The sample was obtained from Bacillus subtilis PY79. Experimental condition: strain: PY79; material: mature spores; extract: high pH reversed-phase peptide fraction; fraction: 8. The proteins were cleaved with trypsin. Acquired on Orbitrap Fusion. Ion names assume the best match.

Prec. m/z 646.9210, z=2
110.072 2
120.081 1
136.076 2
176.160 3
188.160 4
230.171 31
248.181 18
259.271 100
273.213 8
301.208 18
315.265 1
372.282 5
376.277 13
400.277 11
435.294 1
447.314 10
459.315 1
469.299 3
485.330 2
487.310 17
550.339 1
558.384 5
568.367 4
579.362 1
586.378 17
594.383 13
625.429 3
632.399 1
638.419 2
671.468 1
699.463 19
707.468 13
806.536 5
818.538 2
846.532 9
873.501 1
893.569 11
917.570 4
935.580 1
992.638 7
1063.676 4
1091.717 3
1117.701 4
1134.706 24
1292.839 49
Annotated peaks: 120.081 -> immonium F, 230.171 -> cleaved tag, 273.213 -> a1, 301.208 -> b1, 372.282 -> a2, 376.277 -> y1, 400.277 -> b2, 447.314 -> y2, 459.315 -> a3, 469.299 -> b3-H2O, 487.310 -> b3, 558.384 -> a4, 568.367 -> b4-H2O, 586.378 -> b4, 594.383 -> y3, 671.468 -> a5, 699.463 -> b5, 707.468 -> y4, 806.536 -> y5, 818.538 -> a6, 846.532 -> b6, 893.569 -> y6, 917.570 -> b7, 992.638 -> y7, 1292.839 -> prec
Shortlist:
- (+229.16)-AVSVLFAK(+229.16): confident
Modified residues: a TMT 6/10/11-plex tag on the N-terminus and a TMT 6/10/11-plex tag on K8 | Chemical formula: C56[13C]8H107N11[15N]2O14 | Theoretical neutral mass: 1291.8270 Da | Precursor error: +0.4 ppm | Matched intensity: 61% | Cleavages seen: 7 of 7 | Source protein: Uncharacterized oxidoreductase YhxC (yhxC, P40397) | Position in protein: 56-63 | Measured neutral mass: 1291.827 Da | Stretches of unproven order: none